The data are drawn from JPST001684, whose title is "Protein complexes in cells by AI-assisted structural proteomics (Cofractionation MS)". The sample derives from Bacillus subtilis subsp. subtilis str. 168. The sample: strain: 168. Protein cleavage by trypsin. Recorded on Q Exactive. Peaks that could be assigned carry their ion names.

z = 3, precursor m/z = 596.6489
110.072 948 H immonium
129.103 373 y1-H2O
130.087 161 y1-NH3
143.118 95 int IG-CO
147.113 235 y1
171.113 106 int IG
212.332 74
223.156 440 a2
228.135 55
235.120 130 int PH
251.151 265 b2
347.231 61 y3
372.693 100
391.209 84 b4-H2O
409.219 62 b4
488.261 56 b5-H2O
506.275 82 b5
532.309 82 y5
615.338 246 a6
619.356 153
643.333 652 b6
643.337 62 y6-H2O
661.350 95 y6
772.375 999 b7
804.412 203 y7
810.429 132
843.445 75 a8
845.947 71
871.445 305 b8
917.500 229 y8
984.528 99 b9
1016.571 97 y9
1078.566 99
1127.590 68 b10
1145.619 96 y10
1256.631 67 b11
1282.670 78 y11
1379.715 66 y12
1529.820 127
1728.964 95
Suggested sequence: HIGTPHEVLE(me)EGQTVK 90%
PTMs: methylation on E10
Formula: C78H126N22O26
Intensity explained: 88%
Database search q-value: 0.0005
Protein match: Small ribosomal subunit protein bS1 homolog (ypfD, P38494)
Residues: 309-324
Observed mass: 1786.925 Da
Residues the ladder does not order: H1-I2, G3-T4, G12-Q13, T14-V15